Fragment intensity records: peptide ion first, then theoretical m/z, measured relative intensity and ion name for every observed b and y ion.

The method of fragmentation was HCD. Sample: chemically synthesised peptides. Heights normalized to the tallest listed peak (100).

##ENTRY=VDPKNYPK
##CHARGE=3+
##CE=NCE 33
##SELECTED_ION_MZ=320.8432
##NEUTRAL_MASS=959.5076
#mass/charge,abundance,annotation
147.113,30.0,y1
215.103,23.0,b2
244.166,100.0,y2
373.713,38.0,y6++
407.229,28.0,y3
521.272,33.0,y4
649.367,49.0,y5
746.420,5.0,y6

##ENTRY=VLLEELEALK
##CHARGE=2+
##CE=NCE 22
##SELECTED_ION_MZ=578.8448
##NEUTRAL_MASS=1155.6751
#mass/charge,abundance,annotation
147.113,8.0,y1
213.160,100.0,b2
260.197,3.0,y2
326.244,17.0,b3
331.234,6.0,y3
455.286,6.0,b4
460.277,6.0,y4
472.769,35.0,y8++
529.311,9.0,y9++
573.361,6.0,y5
584.329,2.0,b5
697.413,1.0,b6
702.403,11.0,y6
831.446,22.0,y7
897.493,1.0,b8
944.530,59.0,y8
1010.577,2.0,b9
1057.614,5.0,y9

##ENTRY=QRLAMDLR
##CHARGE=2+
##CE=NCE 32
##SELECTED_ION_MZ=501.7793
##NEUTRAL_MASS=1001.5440
#mass/charge,abundance,annotation
175.119,12.0,y1
285.167,2.0,b2
288.203,100.0,y2
403.230,1.0,y3
469.288,1.0,b4
534.270,2.0,y4
600.329,2.0,b5
605.308,3.0,y5
715.356,71.0,b6
718.392,5.0,y6
828.440,2.0,b7

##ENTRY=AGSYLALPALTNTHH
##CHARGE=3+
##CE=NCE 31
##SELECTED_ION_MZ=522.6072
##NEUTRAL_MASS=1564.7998
#mass/charge,abundance,annotation
129.066,9.0,b2
156.077,12.0,y1
216.098,12.0,b3
293.136,5.0,y2
305.141,4.0,y5++
361.683,5.0,y6++
394.183,6.0,y3
397.201,3.0,y7++
445.728,100.0,y8++
492.245,8.0,b5
502.270,18.0,y9++
508.226,10.0,y4
537.788,5.0,y10++
563.282,8.0,b6
594.330,6.0,y11++
609.274,37.0,y5
676.366,5.0,b7
722.358,21.0,y6
793.395,15.0,y7
844.456,4.0,b9
890.448,64.0,y8
1003.532,4.0,y9

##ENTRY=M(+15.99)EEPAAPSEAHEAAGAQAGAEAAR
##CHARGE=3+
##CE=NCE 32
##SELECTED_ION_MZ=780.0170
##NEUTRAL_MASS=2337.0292
#mass/charge,abundance,annotation
175.119,6.0,y1
246.156,2.0,y2
277.085,59.0,b2
317.193,7.0,y3
323.169,3.0,y7++
406.128,71.0,b3
446.236,3.0,y4
503.181,2.0,b4
517.273,2.0,y5
574.218,2.0,b5
574.294,12.0,y6
645.331,13.0,y7
655.316,9.0,y14++
690.834,6.0,y15++
755.356,2.0,y16++
773.390,10.0,y8
798.872,3.0,y17++
844.427,6.0,y9
847.398,74.0,y18++
882.917,25.0,y19++
901.449,28.0,y10
918.435,11.0,y20++
966.962,100.0,y21++
972.486,21.0,y11
1031.483,6.0,y22++
1043.523,27.0,y12
1096.004,2.0,y23++
1172.565,21.0,y13
1309.624,13.0,y14
1380.661,7.0,y15
1509.704,2.0,y16
1596.736,2.0,y17
1693.789,5.0,y18

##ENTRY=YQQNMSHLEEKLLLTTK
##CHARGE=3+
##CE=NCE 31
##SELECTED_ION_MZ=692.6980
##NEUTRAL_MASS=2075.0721
#mass/charge,abundance,annotation
147.113,17.7,y1
248.160,14.6,y2
292.129,63.5,b2
349.208,25.0,y3
420.188,9.4,b3
462.292,13.5,y4
473.303,3.1,y8++
575.376,11.5,y5
594.366,7.3,y10++
662.895,17.7,y11++
688.460,13.5,y6
706.411,21.9,y12++
771.932,18.8,y13++
816.555,7.3,y7
828.953,54.2,y14++
892.982,100.0,y15++
945.598,10.4,y8
957.012,11.5,y16++
1074.641,12.5,y9
1187.725,8.3,y10

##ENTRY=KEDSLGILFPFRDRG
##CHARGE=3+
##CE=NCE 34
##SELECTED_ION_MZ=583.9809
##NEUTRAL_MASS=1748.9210
#mass/charge,abundance,annotation
232.140,20.4,y2
252.138,1.1,y4++
258.145,9.7,b2
347.167,2.2,y3
373.172,12.9,b3
374.198,5.4,y6++
447.733,5.4,y7++
504.275,7.5,y8++
560.817,5.4,y9++
573.288,2.2,b5
589.327,40.8,y10++
630.309,2.2,b6
645.870,15.1,y11++
689.385,57.0,y12++
743.393,4.3,b7
746.899,84.9,y13++
747.390,69.9,y6
759.901,2.2,b13++
811.420,100.0,y14++
856.477,2.2,b8
894.458,1.1,y7

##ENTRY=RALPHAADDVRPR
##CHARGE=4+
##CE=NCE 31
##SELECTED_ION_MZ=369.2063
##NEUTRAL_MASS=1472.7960
#mass/charge,abundance,annotation
175.119,8.0,y1
214.640,1.0,y3++
228.146,4.0,b2
264.174,100.0,y4++
272.172,14.0,y2
288.174,25.0,b5++
321.688,6.0,y5++
323.693,10.0,b6++
341.230,36.0,b3
359.211,3.0,b7++
379.201,1.0,y6++
414.720,8.0,y7++
416.725,7.0,b8++
438.282,18.0,b4
450.238,25.0,y8++
474.238,12.0,b9++
518.768,5.0,y9++
527.341,2.0,y4
567.294,1.0,y10++
575.341,5.0,b5

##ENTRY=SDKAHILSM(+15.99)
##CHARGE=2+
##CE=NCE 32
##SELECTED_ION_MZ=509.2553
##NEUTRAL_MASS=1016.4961
#mass/charge,abundance,annotation
166.053,79.0,y1
203.066,6.0,b2
253.085,100.0,y2
270.132,3.0,b5++
326.674,9.0,b6++
331.161,3.0,b3
366.169,13.0,y3
383.216,6.0,b7++
402.198,9.0,b4
408.226,6.0,y7++
426.732,7.0,b8++
465.739,3.0,y8++
479.253,4.0,y4
539.257,45.0,b5
616.312,5.0,y5
652.341,41.0,b6
687.349,7.0,y6
765.425,25.0,b7
815.444,4.0,y7
852.457,7.0,b8

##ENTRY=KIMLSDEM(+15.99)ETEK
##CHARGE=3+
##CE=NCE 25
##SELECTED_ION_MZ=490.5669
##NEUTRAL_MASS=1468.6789
#mass/charge,abundance,annotation
147.113,59.0,y1
187.117,3.0,b3++
242.186,16.0,b2
276.155,18.0,y2
287.175,4.0,b5++
327.144,29.0,y5++
373.227,59.0,b3
377.203,43.0,y3
391.665,13.0,y6++
409.210,4.0,b7++
449.179,16.0,y7++
482.728,6.0,b8++
486.311,93.0,b4
492.695,22.0,y8++
506.246,94.0,y4
549.237,19.0,y9++
573.343,30.0,b5
653.281,100.0,y5
688.370,92.0,b6
782.324,45.0,y6
817.412,34.0,b7
897.351,44.0,y7
964.448,7.0,b8
984.383,20.0,y8
1093.490,4.0,b9